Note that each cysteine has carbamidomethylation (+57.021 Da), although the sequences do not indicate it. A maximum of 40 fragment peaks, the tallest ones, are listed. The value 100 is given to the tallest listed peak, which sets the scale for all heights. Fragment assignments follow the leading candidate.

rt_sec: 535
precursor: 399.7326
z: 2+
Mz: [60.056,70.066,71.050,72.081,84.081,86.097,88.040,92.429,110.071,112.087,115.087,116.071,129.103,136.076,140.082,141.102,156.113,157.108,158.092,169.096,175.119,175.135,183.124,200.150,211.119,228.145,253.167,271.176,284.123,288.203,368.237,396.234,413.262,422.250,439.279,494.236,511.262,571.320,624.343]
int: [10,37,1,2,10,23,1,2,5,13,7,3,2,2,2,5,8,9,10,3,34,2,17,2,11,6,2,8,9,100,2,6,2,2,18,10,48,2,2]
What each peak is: immonium P (70.066); immonium L/I (86.097); immonium D (88.040); immonium R-NH3 (112.087); int. AP-CO (141.102); y(1)-H2O (157.108); y(1)-NH3 (158.092); int. AP (169.096); y(1) (175.119); a(2) (200.150); b(2)-NH3 (211.119); b(2) (228.145); y(2)-NH3 (271.176); int. PAD (284.123); y(2) (288.203); a(4) (368.237); b(4) (396.234); b(5)-NH3 (494.236); b(5) (511.262); y(5) (571.320); b(6) (624.343)
Match: RAPADLR (98%)
Molecular formula: C33H59N13O10 | Calculated monoisotopic mass: 797.4508 Da | Error: -0.2 ppm | Bonds covered: 4 of 6

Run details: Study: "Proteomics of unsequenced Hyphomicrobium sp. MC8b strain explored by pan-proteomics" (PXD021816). The sample is from Hyphomicrobium sp. MC8b. The sample: strain: MC8b; material: cells; medium: mineral minimal medium; time: exponential phase; genome: PRJEB40967. The protein sample was treated with trypsin for digestion. The data come from Q Exactive HF.